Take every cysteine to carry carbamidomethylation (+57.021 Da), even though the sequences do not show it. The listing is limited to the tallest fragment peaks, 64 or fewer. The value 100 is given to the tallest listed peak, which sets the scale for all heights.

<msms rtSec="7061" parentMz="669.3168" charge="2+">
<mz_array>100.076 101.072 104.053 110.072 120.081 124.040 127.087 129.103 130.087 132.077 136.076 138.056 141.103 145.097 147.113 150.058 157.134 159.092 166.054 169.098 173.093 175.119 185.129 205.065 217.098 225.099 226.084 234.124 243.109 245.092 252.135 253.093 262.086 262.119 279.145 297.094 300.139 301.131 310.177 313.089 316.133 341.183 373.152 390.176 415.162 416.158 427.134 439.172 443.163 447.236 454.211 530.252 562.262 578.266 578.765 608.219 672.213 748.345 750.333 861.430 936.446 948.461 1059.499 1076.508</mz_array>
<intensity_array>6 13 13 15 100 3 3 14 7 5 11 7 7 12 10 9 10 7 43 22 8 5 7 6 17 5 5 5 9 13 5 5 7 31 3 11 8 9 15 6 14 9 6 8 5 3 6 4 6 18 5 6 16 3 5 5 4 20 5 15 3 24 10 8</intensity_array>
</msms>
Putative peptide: FNQSLWDHYK (0.99)
Modified residues: none
Precursor error: -0.7 ppm
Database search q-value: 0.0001
Measured neutral mass: 1336.619 Da
Order not fixed by the main ion series: F1-N2
Peak assignments: Imm-Q 101.072 | Imm-H 110.072 | Imm-F 120.081 | y1-H2O 129.103 | y1-NH3 130.087 | Imm-Y 136.076 | y1 147.113 | Imm-W 159.092 | int(DH-CO) 225.099 | a2 234.124 | int(NQ) 243.109 | b2-NH3 245.092 | int(DH) 253.093 | b2 262.119 | int(HY) 301.131 | y2 310.177 | b3-NH3 373.152 | b3 390.176 | int(DHY) 416.158 | int(WDH) 439.172 | y3 447.236 | y8-NH3++ 530.252 | y4 562.262 | y5 748.345 | y6 861.430 | y7 948.461 | y8-NH3 1059.499 | y8 1076.508

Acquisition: Conditions of this sample: organism: Helicobacter pylori. Digest: trypsin.